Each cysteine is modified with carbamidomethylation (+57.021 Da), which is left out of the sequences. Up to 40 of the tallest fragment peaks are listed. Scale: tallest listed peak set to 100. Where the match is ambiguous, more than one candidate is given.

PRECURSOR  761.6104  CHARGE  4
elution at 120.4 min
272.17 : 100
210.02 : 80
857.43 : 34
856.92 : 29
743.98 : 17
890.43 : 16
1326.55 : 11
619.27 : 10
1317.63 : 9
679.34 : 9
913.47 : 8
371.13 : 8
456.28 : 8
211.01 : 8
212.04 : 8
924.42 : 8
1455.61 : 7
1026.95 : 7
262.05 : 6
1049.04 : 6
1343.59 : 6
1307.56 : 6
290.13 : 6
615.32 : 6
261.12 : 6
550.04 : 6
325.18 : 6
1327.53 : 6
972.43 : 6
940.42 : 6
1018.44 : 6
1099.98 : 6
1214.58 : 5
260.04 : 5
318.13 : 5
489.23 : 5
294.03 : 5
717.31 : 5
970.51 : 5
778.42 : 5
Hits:
1. WMN[Deamidated]VGHEDDELKPYVEPLPDYKDPR	65%
Assigned peaks: 272.17: y2; 290.13: a2; 318.13: b2; 615.32: y10(2+); 619.27: internal PDYKD; 890.43: y7; 972.43: b16(2+); 1327.53: b11; 1455.61: b12

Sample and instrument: The study covers Homo sapiens and Mus musculus. Peptides were produced with trypsin as the protease. The peptides were measured on Q Exactive.